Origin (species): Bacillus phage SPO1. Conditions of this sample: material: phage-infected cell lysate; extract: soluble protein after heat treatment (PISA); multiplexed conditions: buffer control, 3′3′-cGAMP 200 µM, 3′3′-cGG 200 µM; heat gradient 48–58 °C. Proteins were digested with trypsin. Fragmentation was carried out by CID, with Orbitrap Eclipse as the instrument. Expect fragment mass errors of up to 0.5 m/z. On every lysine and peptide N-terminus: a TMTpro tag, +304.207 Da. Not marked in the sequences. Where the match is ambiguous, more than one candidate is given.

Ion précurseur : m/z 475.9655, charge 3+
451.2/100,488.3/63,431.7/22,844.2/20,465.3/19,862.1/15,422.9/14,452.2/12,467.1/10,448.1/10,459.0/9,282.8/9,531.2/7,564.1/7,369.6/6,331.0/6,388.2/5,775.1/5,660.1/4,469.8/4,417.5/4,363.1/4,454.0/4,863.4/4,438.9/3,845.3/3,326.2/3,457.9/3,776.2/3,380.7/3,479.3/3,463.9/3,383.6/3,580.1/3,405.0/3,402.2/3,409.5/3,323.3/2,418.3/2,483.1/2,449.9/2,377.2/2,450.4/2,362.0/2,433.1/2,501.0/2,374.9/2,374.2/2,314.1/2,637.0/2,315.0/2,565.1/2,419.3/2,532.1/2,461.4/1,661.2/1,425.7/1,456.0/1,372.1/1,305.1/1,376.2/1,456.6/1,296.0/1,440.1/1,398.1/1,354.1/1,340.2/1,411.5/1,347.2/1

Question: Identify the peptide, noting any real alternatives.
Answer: LIEDSIK
Reliability: 0.85
Not ruled out: IELSDLK, probability 0.10
More than one sequence is compatible with the scan.

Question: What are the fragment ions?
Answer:
451.2  y1
488.3  b6²⁺
431.7  b5²⁺
844.2  b5-H2O
862.1  b5
452.2  y1 13C
448.1  y5²⁺
282.8  y2²⁺
531.2  b2
564.1  y2
775.1  b4
660.1  b3
845.3  b5-H2O 13C
776.2  b4 13C
383.6  y4²⁺
565.1  y2 13C
532.1  b2 13C
661.2  b3 13C

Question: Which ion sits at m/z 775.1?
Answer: Ion b4 is the peak at m/z 775.1: the first 4 residues (LIED), charge 1+.